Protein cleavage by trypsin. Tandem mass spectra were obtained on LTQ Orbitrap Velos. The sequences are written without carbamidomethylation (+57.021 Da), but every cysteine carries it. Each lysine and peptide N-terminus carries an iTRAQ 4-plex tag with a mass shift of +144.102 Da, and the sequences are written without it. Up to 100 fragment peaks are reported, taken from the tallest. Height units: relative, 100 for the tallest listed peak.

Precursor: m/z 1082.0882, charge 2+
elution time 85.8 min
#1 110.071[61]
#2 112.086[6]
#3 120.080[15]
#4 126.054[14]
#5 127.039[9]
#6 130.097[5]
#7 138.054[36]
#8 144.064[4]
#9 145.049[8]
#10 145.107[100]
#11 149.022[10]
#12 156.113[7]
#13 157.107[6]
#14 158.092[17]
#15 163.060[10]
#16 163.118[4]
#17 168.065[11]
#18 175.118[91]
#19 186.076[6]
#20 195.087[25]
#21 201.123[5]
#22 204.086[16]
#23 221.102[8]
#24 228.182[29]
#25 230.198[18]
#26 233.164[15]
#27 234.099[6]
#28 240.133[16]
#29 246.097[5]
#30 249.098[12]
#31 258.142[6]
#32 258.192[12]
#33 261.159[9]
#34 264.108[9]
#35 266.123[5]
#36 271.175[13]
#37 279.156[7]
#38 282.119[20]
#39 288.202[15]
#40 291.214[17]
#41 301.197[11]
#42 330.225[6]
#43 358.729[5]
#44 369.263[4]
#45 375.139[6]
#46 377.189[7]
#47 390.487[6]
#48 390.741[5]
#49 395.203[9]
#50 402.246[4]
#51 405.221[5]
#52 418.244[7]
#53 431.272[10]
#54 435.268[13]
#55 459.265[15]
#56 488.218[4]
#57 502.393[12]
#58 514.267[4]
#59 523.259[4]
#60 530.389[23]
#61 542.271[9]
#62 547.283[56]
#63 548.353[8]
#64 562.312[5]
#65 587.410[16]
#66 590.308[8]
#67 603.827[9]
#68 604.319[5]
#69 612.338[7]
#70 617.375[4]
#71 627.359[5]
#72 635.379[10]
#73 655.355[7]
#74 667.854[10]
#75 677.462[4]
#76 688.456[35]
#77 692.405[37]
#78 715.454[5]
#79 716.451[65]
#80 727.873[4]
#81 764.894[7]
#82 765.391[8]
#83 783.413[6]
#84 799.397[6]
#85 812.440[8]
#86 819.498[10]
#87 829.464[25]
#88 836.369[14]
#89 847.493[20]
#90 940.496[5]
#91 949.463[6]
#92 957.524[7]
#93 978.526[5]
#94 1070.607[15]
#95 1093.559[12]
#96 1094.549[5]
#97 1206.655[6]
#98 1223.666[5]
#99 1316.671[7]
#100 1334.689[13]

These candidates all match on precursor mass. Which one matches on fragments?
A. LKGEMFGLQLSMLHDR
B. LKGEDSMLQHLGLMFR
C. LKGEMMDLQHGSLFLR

C

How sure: 99%
Fragment annotation:
* 110.071 = imm H
* 112.086 = imm R-17
* 120.080 = imm F
* 145.107 = tag ion
* 157.107 = y1-18
* 158.092 = y1-17
* 175.118 = y1
* 195.087 = HG internal
* 201.123 = SL internal
* 230.198 = a1
* 233.164 = LF-28 internal
* 240.133 = GSL-18 internal
* 258.142 = GSL internal
* 258.192 = b1
* 261.159 = LF internal
* 264.108 = HGS-18 internal
* 266.123 = QH internal
* 271.175 = y2-17
* 282.119 = HGS internal
* 288.202 = y2
* 330.225 = KG internal
* 395.203 = HGSL internal
* 418.244 = y3-17
* 435.268 = y3
* 459.265 = KGE internal
* 488.218 = MDLQ internal
* 502.393 = a2
* 530.389 = b2
* 548.353 = y4
* 587.410 = b3
* 590.308 = KGEM internal
* 603.827 = b8^2+
* 604.319 = b8^2+ isotope
* 617.375 = y5-18
* 635.379 = y5
* 667.854 = b9^2+
* 688.456 = a4
* 692.405 = y6
* 716.451 = b4
* 727.873 = b10-17^2+
* 764.894 = b11^2+
* 765.391 = b11^2+ isotope
* 799.397 = b12-18^2+
* 812.440 = y7-17
* 819.498 = a5
* 829.464 = y7
* 847.493 = b5
* 940.496 = y8-17
* 957.524 = y8
* 978.526 = b6
* 1070.607 = y9
* 1093.559 = b7
* 1094.549 = b7 isotope
* 1316.671 = y11
* 1334.689 = b9